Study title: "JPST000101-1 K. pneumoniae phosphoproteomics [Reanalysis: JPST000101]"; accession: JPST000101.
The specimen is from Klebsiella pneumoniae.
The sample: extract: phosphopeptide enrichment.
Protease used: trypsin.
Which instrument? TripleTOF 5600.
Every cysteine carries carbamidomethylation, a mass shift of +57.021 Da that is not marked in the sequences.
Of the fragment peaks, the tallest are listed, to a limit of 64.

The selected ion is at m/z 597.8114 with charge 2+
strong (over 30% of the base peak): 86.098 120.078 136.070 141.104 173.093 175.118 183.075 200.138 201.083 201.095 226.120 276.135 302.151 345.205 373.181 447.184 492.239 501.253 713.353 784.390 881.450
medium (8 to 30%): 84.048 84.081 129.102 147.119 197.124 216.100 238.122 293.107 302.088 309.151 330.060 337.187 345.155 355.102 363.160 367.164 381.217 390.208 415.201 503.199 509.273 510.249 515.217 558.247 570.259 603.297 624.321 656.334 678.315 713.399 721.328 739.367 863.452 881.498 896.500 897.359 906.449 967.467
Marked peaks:
| m/z | ion |
|---|---|
| 84.081 | imm. K-NH3 |
| 86.098 | imm. L/I |
| 120.078 | imm. F |
| 129.102 | y1-H2O+ |
| 173.093 | a2+ |
| 183.075 | b2-H2O+ |
| 201.083 | b2+ |
| 345.155 | FQS-H2O internal |
| 363.160 | FQS internal |
| 373.181 | PAGF internal |
| 381.217 | y3+ |
| 492.239 | y4-NH3+ |
| 509.273 | y4+ |
| 656.334 | y5+ |
| 713.353 | y6+ |
| 784.390 | y7+ |
| 863.452 | y8-H2O+ |
| 881.450 | y8+ |
Best candidate: EAIPAGFQSFK 0.99
Modifications: none; Chemical formula: C56H83N13O16; Theoretical neutral mass: 1193.6081 Da; Precursor mass error: +0.1 ppm; Matched intensity: 39%; Backbone bonds with an ion: 7 of 10; Order not shown by the fragments: E1-A2, S9-K11